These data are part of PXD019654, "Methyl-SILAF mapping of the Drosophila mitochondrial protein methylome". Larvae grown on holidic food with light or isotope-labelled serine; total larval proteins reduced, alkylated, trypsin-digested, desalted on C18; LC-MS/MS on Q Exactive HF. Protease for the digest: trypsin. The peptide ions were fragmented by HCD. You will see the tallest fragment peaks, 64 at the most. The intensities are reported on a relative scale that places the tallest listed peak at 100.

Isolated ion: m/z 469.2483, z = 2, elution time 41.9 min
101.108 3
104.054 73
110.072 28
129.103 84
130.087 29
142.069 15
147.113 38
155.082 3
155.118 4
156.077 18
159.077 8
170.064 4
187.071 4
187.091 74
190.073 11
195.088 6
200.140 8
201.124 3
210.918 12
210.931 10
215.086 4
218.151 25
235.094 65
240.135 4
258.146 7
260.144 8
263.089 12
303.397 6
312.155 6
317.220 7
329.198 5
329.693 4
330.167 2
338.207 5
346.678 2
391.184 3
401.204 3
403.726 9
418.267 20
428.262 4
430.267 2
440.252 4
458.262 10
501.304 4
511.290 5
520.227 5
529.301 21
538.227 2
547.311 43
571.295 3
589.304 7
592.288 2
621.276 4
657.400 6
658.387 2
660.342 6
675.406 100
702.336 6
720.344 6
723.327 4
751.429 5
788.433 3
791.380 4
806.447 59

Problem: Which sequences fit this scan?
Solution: MMKETVAK
Confidence: confident

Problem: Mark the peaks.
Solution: 147.113 is y1 | 218.151 is y2 | 317.220 is y3 | 418.267 is y4 | 547.311 is y5 | 675.406 is y6 | 338.207 is y6^2 | 806.447 is y7 | 403.726 is y7^2 | 263.089 is b2 | 391.184 is b3 | 520.227 is b4 | 621.276 is b5 | 720.344 is b6 | 791.380 is b7 | 129.103 is y1-18 | 130.087 is y1-17 | 200.140 is y2-18 | 201.124 is y2-17 | 529.301 is y5-18 | 657.400 is y6-18 | 329.198 is y6-18^2 | 329.693 is y6-17^2 | 788.433 is y7-18 | 702.336 is b6-18 | 235.094 is a2 | 240.135 is internal KE-18 | 258.146 is internal KE | 260.144 is internal MK | 312.155 is internal ETV-18 | 330.167 is internal ETV | 401.204 is internal ETVA | 458.262 is internal KETV | 101.108 is K immonium | 104.054 is M immonium

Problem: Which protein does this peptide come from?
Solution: Short/branched chain specific acyl-CoA dehydrogenase, mitochondrial (CG3902, Q95U46), residues 43 to 50; it is shared, with other genes numbering 1.

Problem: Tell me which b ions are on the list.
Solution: b2, b3, b4, b5, b6 and b7.

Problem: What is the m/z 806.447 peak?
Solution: m/z: 806.447 | Ion: y7 | Description: the last 7 residues (MKETVAK), charge 1+